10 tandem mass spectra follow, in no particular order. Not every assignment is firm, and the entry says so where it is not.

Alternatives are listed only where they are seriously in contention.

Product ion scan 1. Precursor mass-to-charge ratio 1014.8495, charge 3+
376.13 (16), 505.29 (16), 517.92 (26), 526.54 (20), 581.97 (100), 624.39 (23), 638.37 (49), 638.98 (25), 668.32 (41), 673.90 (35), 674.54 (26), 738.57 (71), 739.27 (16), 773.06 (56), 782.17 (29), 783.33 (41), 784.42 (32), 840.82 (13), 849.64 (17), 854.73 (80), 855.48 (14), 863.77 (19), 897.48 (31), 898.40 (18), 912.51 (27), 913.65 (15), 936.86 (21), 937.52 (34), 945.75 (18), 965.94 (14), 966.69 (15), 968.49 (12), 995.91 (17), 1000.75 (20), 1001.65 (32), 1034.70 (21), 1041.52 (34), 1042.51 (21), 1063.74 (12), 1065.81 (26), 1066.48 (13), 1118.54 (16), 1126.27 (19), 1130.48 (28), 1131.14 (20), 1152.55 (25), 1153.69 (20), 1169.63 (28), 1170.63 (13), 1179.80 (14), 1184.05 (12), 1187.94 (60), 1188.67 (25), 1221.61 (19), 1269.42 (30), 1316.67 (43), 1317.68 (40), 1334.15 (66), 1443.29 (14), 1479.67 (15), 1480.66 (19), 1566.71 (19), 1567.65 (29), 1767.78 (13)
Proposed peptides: {"[TMT6plex]-ALPLC[Carbamidomethyl]LHQIAESYFQEEDYEK[TMT6plex] as its M+1 isotope": 0.85, "[TMT6plex]-ALPLC[Carbamidomethyl]LHQIAESYFQ[Deamidated]EEDYEK[TMT6plex]": 0.10}
Theoretical neutral mass: 3040.5258 Da
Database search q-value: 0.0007
Taxon: Homo sapiens
Assigned peaks, taking the likeliest candidate:
| m/z | ion |
|---|---|
| 376.13 | y1 |
| 505.29 | y2 |
| 517.92 | b7(2+) |
| 581.97 | b8(2+) |
| 624.39 | b4 |
| 638.37 | b9(2+) |
| 668.32 | y3 |
| 673.90 | b10(2+) |
| 738.57 | b11(2+) |
| 773.06 | b12-H2O(2+) |
| 782.17 | b12(2+) |
| 783.33 | y4 |
| 854.73 | b13-H2O(2+) |
| 863.77 | b13(2+) |
| 897.48 | b6 |
| 898.40 | b6 13C |
| 912.51 | y5 |
| 913.65 | y5 13C |
| 936.86 | b14(2+) |
| 1034.70 | b7 |
| 1041.52 | y6 |
| 1042.51 | y6 13C |
| 1065.81 | b16(2+) |
| 1130.48 | b17(2+) |
| 1152.55 | y7-NH3 |
| 1153.69 | y7-NH3 13C |
| 1169.63 | y7 |
| 1170.63 | y7 13C |
| 1187.94 | b18(2+) |
| 1269.42 | b19(2+) |
| 1316.67 | y8 |
| 1317.68 | y8 13C |
| 1479.67 | y9 |
| 1566.71 | y10 |

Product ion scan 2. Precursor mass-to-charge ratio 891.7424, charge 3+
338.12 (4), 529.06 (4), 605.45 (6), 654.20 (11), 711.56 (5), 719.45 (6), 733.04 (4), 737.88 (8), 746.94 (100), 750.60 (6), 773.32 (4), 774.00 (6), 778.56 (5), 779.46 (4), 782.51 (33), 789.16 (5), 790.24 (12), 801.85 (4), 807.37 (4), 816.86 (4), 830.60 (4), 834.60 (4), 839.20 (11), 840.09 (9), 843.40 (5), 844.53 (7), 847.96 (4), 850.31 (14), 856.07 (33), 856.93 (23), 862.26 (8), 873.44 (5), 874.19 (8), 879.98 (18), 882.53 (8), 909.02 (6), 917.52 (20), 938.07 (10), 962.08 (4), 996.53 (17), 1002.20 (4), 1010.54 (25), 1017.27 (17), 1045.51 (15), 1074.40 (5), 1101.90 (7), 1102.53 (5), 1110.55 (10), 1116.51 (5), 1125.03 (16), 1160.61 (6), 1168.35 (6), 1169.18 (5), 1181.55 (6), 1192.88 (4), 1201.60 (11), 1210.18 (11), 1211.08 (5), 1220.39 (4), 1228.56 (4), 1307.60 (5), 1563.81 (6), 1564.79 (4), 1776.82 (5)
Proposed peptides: {"[TMT6plex]-VYINYYDM[Oxidation]NAANVGWNN[Deamidated]STFA": 0.50, "[TMT6plex]-VYINYYDM[Oxidation]NAANVGWN[Deamidated]NSTFA": 0.45}
Taxon: Homo sapiens
Assigned peaks, taking the likeliest candidate:
| m/z | ion |
|---|---|
| 338.12 | y3 |
| 605.45 | b3 |
| 654.20 | y6 |
| 719.45 | b4 |
| 737.88 | b10-H2O(2+) |
| 746.94 | b10(2+) |
| 773.32 | b11-H2O(2+) |
| 782.51 | b11(2+) |
| 830.60 | b12-H2O(2+) |
| 839.20 | b12(2+) |
| 879.98 | b13-H2O(2+) |
| 882.53 | b5 |
| 917.52 | b14(2+) |
| 996.53 | y9 |
| 1010.54 | b15(2+) |
| 1045.51 | b6 |
| 1110.55 | y10 |
| 1125.03 | b17(2+) |
| 1160.61 | b7 |
| 1181.55 | y11 |
| 1210.18 | b19-H2O(2+) |
| 1307.60 | b8 |
| 1563.81 | b11 |
| 1564.79 | b11 13C |
| 1776.82 | b13 |

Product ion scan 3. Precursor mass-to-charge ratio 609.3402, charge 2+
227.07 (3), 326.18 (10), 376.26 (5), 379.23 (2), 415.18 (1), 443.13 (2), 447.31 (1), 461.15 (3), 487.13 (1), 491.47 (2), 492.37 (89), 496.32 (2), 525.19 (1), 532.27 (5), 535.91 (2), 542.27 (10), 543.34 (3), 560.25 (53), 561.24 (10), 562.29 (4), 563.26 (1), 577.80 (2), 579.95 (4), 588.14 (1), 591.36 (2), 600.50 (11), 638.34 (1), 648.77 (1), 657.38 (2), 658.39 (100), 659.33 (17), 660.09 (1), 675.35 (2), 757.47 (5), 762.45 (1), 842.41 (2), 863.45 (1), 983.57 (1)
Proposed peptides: {"FSPEVPGQK[TMT6plex]": 0.99}
Theoretical neutral mass: 1216.6655 Da
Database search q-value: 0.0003
Taxon: Homo sapiens
Assigned peaks:
| m/z | ion |
|---|---|
| 376.26 | y1 |
| 443.13 | b4-H2O |
| 461.15 | b4 |
| 492.37 | y7(2+) |
| 532.27 | a5 |
| 535.91 | y8(2+) |
| 542.27 | b5-H2O |
| 560.25 | b5 |
| 600.50 | prec-H2O(2+) |
| 657.38 | b6 |
| 658.39 | y4 |
| 659.33 | y4 13C |
| 757.47 | y5 |
| 842.41 | b8 |

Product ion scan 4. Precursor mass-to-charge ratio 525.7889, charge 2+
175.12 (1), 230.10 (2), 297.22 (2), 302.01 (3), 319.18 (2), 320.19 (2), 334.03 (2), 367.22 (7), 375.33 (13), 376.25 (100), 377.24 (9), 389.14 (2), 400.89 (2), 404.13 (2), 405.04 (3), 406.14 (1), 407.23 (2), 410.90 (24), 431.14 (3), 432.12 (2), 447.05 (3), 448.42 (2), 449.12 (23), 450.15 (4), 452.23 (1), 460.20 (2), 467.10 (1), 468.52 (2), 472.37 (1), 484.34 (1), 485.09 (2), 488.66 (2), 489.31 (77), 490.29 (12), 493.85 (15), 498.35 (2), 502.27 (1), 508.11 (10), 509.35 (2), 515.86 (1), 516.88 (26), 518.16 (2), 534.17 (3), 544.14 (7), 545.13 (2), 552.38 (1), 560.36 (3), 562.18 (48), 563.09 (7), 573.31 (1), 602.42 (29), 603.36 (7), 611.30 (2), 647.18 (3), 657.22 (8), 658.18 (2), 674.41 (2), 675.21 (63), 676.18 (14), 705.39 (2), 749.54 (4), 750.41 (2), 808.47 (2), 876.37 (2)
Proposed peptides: {"DDAM[Oxidation]LLK[TMT6plex]": 0.99}
Theoretical neutral mass: 1049.5630 Da
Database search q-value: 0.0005
Taxon: Homo sapiens
Assigned peaks:
| m/z | ion |
|---|---|
| 302.01 | b3 |
| 375.33 | y4(2+) |
| 376.25 | y1 |
| 377.24 | y1 13C |
| 410.90 | y5(2+) |
| 431.14 | b4-H2O |
| 449.12 | b4 |
| 450.15 | b4 13C |
| 489.31 | y2 |
| 490.29 | y2 13C |
| 516.88 | prec-H2O(2+) |
| 534.17 | a5 |
| 544.14 | b5-H2O |
| 545.13 | b5-H2O 13C |
| 562.18 | b5 |
| 563.09 | b5 13C |
| 602.42 | y3 |
| 603.36 | y3 13C |
| 647.18 | a6 |
| 657.22 | b6-H2O |
| 658.18 | b6-H2O 13C |
| 675.21 | b6 |
| 676.18 | b6 13C |
| 749.54 | y4 |
| 750.41 | y4 13C |

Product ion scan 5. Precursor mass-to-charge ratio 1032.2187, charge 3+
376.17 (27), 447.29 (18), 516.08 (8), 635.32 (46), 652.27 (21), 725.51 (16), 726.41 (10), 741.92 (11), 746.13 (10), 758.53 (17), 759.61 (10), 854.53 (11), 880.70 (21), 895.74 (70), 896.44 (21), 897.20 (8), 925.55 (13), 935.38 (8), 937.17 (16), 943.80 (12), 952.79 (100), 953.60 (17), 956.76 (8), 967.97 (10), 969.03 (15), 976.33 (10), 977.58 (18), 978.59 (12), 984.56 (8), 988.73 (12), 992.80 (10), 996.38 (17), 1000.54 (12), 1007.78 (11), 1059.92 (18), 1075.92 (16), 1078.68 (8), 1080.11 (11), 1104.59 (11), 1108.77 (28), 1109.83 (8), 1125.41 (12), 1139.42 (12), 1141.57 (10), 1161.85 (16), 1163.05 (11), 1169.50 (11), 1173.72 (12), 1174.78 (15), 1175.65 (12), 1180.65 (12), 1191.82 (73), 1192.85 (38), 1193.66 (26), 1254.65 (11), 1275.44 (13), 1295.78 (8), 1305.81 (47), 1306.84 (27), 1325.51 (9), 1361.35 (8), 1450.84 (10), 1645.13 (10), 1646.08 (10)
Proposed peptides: {"LPIPESQVITINPELPVEEAAEDYAK[TMT6plex]": 0.99}
Theoretical neutral mass: 3093.6325 Da
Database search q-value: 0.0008
Taxon: Homo sapiens
Assigned peaks:
| m/z | ion |
|---|---|
| 376.17 | y1 |
| 447.29 | y2 |
| 725.51 | y4 |
| 854.53 | y5 |
| 895.74 | y14(2+) |
| 925.55 | y6 |
| 952.79 | y15(2+) |
| 977.58 | b9 |
| 978.59 | b9 13C |
| 996.38 | y7 |
| 1059.92 | y17(2+) |
| 1078.68 | b10 |
| 1125.41 | y8 |
| 1173.72 | b11-H2O |
| 1191.82 | b11 |
| 1192.85 | b11 13C |
| 1254.65 | y9 |
| 1305.81 | b12 |
| 1306.84 | b12 13C |
| 1450.84 | y11 |
| 1645.13 | b15 |
| 1646.08 | b15 13C |

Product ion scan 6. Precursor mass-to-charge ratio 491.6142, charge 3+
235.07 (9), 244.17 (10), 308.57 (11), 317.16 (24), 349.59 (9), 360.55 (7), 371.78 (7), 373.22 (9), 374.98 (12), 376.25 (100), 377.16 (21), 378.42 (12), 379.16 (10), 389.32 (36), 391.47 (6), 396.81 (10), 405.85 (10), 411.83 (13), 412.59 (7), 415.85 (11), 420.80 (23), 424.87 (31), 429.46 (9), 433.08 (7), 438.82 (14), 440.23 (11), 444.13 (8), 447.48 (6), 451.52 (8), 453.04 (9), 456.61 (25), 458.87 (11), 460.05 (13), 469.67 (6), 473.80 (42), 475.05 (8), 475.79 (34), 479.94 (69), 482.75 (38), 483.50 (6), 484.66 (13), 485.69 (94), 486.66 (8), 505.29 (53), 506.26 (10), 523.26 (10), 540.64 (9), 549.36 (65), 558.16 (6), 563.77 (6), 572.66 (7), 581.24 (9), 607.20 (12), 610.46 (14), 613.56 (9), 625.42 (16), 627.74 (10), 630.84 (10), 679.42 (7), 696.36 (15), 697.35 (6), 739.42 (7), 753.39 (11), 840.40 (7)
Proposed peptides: {"VLVQNAAGSQEK[TMT6plex]": 0.99}
Theoretical neutral mass: 1471.8197 Da
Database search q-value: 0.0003
Taxon: Homo sapiens
Assigned peaks:
| m/z | ion |
|---|---|
| 376.25 | y1 |
| 389.32 | y5(2+) |
| 420.80 | b9(2+) |
| 424.87 | y6(2+) |
| 440.23 | b4 |
| 475.79 | b10-H2O(2+) |
| 484.66 | b10(2+) |
| 485.69 | prec-H2O(3+) |
| 505.29 | y2 |
| 506.26 | y2 13C |
| 549.36 | b11(2+) |
| 581.24 | y9(2+) |
| 625.42 | b6 |
| 630.84 | y10(2+) |
| 696.36 | b7 |
| 697.35 | b7 13C |
| 753.39 | b8 |
| 840.40 | b9 |

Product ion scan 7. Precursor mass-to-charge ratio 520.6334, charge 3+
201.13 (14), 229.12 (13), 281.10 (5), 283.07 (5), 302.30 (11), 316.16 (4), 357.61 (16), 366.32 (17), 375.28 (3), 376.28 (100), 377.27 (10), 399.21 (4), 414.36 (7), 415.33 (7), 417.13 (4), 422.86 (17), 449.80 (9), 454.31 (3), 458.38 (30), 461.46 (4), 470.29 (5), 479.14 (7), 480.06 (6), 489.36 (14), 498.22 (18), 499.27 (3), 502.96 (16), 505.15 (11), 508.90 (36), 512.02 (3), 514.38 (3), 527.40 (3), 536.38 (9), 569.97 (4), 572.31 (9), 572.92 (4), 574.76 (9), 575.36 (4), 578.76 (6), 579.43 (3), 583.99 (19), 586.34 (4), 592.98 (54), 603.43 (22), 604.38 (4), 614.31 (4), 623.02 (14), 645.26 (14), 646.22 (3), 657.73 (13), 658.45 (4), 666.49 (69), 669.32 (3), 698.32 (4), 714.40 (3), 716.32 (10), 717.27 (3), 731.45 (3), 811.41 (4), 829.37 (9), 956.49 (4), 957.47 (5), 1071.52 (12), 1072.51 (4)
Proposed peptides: {"DLSTVEALQNLK[TMT6plex]": 0.99}
Theoretical neutral mass: 1558.8769 Da
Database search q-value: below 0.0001
Taxon: Homo sapiens
Assigned peaks:
| m/z | ion |
|---|---|
| 201.13 | a2 |
| 229.12 | b2 |
| 302.30 | y3(2+) |
| 316.16 | b3 |
| 366.32 | y4(2+) |
| 376.28 | y1 |
| 377.27 | y1 13C |
| 399.21 | b4-H2O |
| 415.33 | b8(2+) |
| 417.13 | b4 |
| 422.86 | y5(2+) |
| 458.38 | y6(2+) |
| 470.29 | b9-H2O(2+) |
| 489.36 | y2 |
| 498.22 | b5-H2O |
| 499.27 | b5-H2O 13C |
| 527.40 | b10-H2O(2+) |
| 536.38 | b10(2+) |
| 572.31 | y8(2+) |
| 583.99 | b11-H2O(2+) |
| 586.34 | y3-NH3 |
| 592.98 | b11(2+) |
| 603.43 | y3 |
| 604.38 | y3 13C |
| 623.02 | y9(2+) |
| 645.26 | b6 |
| 646.22 | b6 13C |
| 666.49 | y10(2+) |
| 698.32 | b7-H2O |
| 716.32 | b7 |
| 717.27 | b7 13C |
| 731.45 | y4 |
| 811.41 | b8-H2O |
| 829.37 | b8 |
| 957.47 | b9 |
| 1071.52 | b10 |
| 1072.51 | b10 13C |

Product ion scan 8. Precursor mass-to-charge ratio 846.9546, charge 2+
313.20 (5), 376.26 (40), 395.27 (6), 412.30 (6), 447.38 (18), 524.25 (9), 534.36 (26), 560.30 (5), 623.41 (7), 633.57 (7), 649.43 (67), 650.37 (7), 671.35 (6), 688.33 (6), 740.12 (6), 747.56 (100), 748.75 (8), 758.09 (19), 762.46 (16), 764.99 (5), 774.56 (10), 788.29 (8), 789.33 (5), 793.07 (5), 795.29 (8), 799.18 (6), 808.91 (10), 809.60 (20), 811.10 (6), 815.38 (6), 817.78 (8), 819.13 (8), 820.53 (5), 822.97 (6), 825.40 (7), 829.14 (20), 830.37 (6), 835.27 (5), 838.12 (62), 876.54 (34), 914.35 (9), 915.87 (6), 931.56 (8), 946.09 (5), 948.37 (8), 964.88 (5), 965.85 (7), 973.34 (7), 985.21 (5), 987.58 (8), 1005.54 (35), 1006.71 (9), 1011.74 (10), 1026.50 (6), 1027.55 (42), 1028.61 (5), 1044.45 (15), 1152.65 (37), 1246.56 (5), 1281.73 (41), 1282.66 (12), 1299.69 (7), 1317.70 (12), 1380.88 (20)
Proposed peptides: {"QALVEFENIDSAK[TMT6plex]": 0.99}
Theoretical neutral mass: 1691.8933 Da
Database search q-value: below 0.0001
Taxon: Homo sapiens
Assigned peaks:
| m/z | ion |
|---|---|
| 313.20 | b3 |
| 376.26 | y1 |
| 395.27 | b4-NH3 |
| 412.30 | b4 |
| 447.38 | y2 |
| 524.25 | b5-NH3 |
| 534.36 | y3 |
| 649.43 | y4 |
| 650.37 | y4 13C |
| 671.35 | b6-NH3 |
| 688.33 | b6 |
| 747.56 | y11(2+) |
| 762.46 | y5 |
| 838.12 | prec-H2O(2+) |
| 876.54 | y6 |
| 931.56 | b8 |
| 987.58 | y7-H2O |
| 1005.54 | y7 |
| 1006.71 | y7 13C |
| 1026.50 | b9-H2O |
| 1027.55 | b9-NH3 |
| 1028.61 | b9-NH3 13C |
| 1044.45 | b9 |
| 1152.65 | y8 |
| 1246.56 | b11 |
| 1281.73 | y9 |
| 1282.66 | y9 13C |
| 1299.69 | b12-H2O |
| 1317.70 | b12 |
| 1380.88 | y10 |

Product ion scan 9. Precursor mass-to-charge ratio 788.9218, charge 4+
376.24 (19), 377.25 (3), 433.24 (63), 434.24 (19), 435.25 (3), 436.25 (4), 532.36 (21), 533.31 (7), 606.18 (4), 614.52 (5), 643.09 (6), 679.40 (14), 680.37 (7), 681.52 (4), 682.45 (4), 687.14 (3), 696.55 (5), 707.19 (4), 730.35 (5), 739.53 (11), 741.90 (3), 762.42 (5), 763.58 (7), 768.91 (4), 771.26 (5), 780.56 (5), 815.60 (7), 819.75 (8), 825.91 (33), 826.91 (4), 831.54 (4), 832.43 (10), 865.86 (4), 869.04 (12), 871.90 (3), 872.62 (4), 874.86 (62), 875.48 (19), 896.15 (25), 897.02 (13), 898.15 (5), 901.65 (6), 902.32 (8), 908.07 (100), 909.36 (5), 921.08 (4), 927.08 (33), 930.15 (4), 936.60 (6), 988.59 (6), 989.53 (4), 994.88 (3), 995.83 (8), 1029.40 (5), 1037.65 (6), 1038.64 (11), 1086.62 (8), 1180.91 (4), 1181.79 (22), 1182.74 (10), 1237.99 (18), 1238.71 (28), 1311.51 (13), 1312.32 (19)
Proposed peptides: {"K[TMT6plex]YGGPPPDSVYSGQQPSVGTEIFVGK[TMT6plex]": 0.55, "[TMT6plex]-KYGGPPPDSVYSGQQPSVGTEIFVGK[TMT6plex]": 0.35}
Taxon: Homo sapiens
Assigned peaks, taking the likeliest candidate:
| m/z | ion |
|---|---|
| 376.24 | y1 |
| 377.25 | y1 13C |
| 433.24 | y2 |
| 434.24 | y2 13C |
| 532.36 | y3 |
| 533.31 | y3 13C |
| 679.40 | y4 |
| 680.37 | y4 13C |
| 739.53 | b12(2+) |
| 896.15 | b15(2+) |
| 1037.65 | b18(2+) |
| 1237.99 | b22(2+) |
| 1311.51 | b23(2+) |

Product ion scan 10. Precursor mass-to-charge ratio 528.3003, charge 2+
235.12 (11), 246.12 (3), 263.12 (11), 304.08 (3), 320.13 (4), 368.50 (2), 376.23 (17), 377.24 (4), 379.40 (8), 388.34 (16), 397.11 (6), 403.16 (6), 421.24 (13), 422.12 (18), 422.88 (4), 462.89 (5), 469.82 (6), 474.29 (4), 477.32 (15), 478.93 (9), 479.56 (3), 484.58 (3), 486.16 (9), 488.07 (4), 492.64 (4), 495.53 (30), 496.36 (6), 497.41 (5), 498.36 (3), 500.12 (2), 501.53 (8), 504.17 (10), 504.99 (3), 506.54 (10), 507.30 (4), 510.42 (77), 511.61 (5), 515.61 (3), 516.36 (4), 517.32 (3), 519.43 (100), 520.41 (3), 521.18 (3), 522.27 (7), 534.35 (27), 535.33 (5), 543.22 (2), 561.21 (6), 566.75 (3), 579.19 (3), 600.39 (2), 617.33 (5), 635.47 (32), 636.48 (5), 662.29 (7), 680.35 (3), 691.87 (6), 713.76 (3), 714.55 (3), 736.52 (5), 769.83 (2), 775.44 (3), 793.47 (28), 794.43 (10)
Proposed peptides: {"VYGTTGTK[TMT6plex]": 0.99}
Theoretical neutral mass: 1054.5862 Da
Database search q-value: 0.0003
Taxon: Homo sapiens
Assigned peaks:
| m/z | ion |
|---|---|
| 235.12 | a2 |
| 263.12 | b2 |
| 320.13 | b3 |
| 376.23 | y1 |
| 377.24 | y1 13C |
| 388.34 | y6-H2O(2+) |
| 403.16 | b4-H2O |
| 421.24 | b4 |
| 477.32 | y2 |
| 478.93 | y7(2+) |
| 504.17 | b5-H2O |
| 504.99 | b5-H2O 13C |
| 516.36 | y3-H2O |
| 519.43 | prec-H2O(2+) |
| 522.27 | b5 |
| 534.35 | y3 |
| 535.33 | y3 13C |
| 561.21 | b6-H2O |
| 579.19 | b6 |
| 635.47 | y4 |
| 636.48 | y4 13C |
| 662.29 | b7-H2O |
| 680.35 | b7 |
| 736.52 | y5 |
| 775.44 | y6-H2O |
| 793.47 | y6 |
| 794.43 | y6 13C |

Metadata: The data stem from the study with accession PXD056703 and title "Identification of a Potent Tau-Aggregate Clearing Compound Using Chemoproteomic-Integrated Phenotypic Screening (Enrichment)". In terms of species, the sample is from Homo sapiens. Live SH-SY5Y cells treated with probe (5 µM) ± competitor (25 µM) 30 min; lysis, CuAAC click to biotin-azide, MeOH/CHCl3 precipitation, reduction/alkylation, streptavidin enrichment, on-bead trypsin digestion, TMT labelling, fractionation; Orbitrap Fusion Lumos. Sample details: strain: SH-SY5Y; material: cell lysate; extract: streptavidin enrichment of probe-labelled proteins. The proteins underwent trypsin digestion. Note that the data were acquired on Orbitrap Fusion Lumos with CID fragmentation. Fragments were measured at unit resolution, so match them within 0.5 m/z.